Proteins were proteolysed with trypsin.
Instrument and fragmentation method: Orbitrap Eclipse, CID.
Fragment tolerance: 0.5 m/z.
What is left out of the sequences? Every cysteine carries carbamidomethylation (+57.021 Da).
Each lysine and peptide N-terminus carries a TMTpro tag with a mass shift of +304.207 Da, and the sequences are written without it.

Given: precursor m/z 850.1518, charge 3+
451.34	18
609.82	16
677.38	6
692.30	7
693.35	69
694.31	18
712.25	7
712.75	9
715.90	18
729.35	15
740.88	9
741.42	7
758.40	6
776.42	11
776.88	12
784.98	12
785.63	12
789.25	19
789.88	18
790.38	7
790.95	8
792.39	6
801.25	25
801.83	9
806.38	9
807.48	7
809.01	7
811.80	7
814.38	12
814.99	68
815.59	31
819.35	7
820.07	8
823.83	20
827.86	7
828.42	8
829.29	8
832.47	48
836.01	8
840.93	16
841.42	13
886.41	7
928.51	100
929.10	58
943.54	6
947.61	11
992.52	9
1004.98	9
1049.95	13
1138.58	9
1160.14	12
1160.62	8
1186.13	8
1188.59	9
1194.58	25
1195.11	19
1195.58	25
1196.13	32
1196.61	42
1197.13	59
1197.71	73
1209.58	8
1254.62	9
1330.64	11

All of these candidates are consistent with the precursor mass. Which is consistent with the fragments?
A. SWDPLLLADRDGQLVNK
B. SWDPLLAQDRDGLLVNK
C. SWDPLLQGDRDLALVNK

B (SWDPLLAQDRDGLLVNK).

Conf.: confident
Matched peaks: 451.34 (y(1)), 609.82 (y(8)²⁺), 693.35 (b(3)), 694.31 (b(3) isotope), 792.39 (b(11)-H2O²⁺), 801.83 (b(11)²⁺), 823.83 (y(12)²⁺), 928.51 (y(14)²⁺), 947.61 (y(6)), 992.52 (b(15)²⁺), 1049.95 (b(16)²⁺), 1197.71 (b(8)-H2O), 1330.64 (b(9))